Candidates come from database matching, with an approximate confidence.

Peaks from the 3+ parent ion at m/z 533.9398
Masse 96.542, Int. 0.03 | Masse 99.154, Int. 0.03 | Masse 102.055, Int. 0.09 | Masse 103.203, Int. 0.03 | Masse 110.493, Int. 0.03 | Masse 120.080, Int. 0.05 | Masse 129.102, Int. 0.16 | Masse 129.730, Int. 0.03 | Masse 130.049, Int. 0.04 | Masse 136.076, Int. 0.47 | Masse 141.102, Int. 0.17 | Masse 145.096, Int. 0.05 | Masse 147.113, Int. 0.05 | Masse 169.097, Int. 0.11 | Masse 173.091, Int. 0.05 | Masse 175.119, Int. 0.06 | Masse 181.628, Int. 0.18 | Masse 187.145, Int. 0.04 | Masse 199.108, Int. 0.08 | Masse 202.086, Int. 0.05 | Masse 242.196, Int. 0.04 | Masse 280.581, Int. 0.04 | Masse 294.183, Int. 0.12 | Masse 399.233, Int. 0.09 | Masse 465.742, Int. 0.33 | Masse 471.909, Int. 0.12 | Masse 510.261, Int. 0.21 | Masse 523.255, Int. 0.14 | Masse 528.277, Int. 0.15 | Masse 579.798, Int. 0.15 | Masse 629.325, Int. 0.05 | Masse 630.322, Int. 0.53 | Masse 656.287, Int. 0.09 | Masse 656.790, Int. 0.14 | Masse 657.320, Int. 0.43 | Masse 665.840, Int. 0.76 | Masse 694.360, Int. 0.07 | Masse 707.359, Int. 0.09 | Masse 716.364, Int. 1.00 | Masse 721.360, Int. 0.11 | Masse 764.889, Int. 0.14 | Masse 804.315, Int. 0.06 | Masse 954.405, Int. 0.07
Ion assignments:
ion	m/z
y1	175.119
y7^2	465.742
y8^2	523.255
y9^2	579.798
y10^2	630.322
y11^2	665.840
y12^2	716.364
y13^2	764.889
y13^3	510.261
b2	169.097
y12-H2O^2	707.359
a2	141.102
internal-TA-CO	145.096
internal-TA	173.091
internal-PT	199.108
internal-ELR	399.233
internal-EELR	528.277
imm. E	102.055
Plausible peptides: {"APTATLDNNEELRR": "99%"}
Mods: none
Monoisotopic mass: 1598.8012 Da
Share of listed intensity explained: 62%
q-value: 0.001
Measured neutral mass: 1598.798 Da

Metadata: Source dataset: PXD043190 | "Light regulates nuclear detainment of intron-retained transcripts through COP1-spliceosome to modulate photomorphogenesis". The sample comes from Arabidopsis thaliana. Sample details: genotype: DCS2 overexpression (YFP tag); treatment: immunoprecipitation bait DCS2 (YFP tag). The digesting enzyme was trypsin. Note that the data were acquired on Orbitrap Fusion with HCD fragmentation.